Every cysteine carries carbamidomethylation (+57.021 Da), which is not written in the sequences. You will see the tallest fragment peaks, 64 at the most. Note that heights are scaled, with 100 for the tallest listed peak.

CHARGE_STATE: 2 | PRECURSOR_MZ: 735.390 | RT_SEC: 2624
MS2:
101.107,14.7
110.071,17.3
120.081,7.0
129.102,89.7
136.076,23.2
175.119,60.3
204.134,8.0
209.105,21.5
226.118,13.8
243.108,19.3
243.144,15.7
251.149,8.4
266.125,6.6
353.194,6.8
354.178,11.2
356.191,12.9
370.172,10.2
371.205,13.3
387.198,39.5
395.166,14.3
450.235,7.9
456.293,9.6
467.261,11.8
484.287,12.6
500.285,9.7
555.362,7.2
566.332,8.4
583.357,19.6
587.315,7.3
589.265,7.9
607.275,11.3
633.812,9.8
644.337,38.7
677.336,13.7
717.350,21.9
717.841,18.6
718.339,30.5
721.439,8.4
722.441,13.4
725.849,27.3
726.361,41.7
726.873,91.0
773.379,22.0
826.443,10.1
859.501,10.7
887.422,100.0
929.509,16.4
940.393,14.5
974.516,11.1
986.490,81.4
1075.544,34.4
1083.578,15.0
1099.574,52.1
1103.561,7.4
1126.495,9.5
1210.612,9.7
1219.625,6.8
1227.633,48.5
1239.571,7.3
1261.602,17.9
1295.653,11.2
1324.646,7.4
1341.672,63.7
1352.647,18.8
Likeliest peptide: KNQLVNEGSLPDR, probability 99%
PTMs: none; Calculated mass: 1468.7634 Da; Backbone bonds with an ion: 11 of 12; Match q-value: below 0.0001; Observed mass: 1468.765 Da
Marked peaks:
ion	m/z
a1	101.107
y1	175.119
b2-NH3	226.118
int(NQ)	243.108
b2	243.144
b3-H2O	353.194
b3-NH3	354.178
int(NQL)	356.191
y3-NH3	370.172
b3	371.205
y3	387.198
a4	456.293
b4-NH3	467.261
b4	484.287
y4	500.285
a5	555.362
b5-NH3	566.332
b5	583.357
y5	587.315
y6	644.337
prec-NH3(2+)	726.873
y7	773.379
b7	826.443
y8	887.422
y9	986.490
b10	1083.578
y10	1099.574
y11-NH3	1210.612
y11	1227.633
b12	1295.653
y12-NH3	1324.646
y12	1341.672
Further peaks fit a co-eluting peptide: AHGEPPETYEIAR, 2+, precursor 735.35. Ions: b2 209.105, b3 266.125, b4 395.166, y9 1075.544, y11 1261.602

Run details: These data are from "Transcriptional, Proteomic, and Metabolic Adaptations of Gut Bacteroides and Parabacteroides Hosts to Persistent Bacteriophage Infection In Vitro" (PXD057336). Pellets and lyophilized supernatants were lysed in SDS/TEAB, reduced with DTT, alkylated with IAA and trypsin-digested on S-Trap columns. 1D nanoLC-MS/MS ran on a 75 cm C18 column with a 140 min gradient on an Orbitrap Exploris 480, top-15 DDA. Peptides were generated by digestion with trypsin. Note that the data were acquired on Orbitrap Exploris 480 with HCD fragmentation.